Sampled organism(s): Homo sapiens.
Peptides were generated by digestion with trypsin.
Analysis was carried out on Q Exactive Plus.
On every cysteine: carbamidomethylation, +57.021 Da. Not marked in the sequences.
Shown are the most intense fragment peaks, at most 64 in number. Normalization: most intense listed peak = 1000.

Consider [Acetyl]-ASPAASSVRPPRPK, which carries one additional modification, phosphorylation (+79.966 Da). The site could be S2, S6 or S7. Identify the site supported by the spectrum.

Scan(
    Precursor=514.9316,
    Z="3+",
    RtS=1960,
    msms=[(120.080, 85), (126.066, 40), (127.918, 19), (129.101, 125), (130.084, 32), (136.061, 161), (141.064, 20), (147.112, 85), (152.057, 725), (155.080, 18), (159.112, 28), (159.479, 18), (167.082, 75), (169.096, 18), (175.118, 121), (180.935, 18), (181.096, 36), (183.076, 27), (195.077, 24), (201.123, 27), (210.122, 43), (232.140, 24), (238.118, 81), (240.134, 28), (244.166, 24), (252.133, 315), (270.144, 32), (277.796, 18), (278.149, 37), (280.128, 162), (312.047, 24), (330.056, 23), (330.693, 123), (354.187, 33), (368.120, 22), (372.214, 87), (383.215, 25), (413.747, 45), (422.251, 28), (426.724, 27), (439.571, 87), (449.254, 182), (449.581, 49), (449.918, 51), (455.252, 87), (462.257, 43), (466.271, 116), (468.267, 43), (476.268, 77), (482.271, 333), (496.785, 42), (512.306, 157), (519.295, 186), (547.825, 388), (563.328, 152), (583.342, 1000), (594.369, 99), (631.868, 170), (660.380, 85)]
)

The modified site is S2, giving [Acetyl]-AS[Phospho]PAASSVRPPRPK. Localization to S2 is in line with y10++ at 547.825, y11++ at 583.342 and y12++ at 631.868; localization to S6 is not. y10++ at 547.825, y11++ at 583.342 and y12++ at 631.868 can be matched with the modification on S2, but not with it on S7.

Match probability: 99%
Annotated peaks: y1-H2O = 129.101 | y1-NH3 = 130.084 | y1 = 147.112 | b2-H3PO4 = 183.076 | int. PAA = 240.134 | y2 = 244.166 | b3-H3PO4 = 280.128 | precursor-H3PO4+++ = 482.271 | y9++ = 512.306 | y10++ = 547.825 | y11++ = 583.342 | y5 = 594.369 | y12++ = 631.868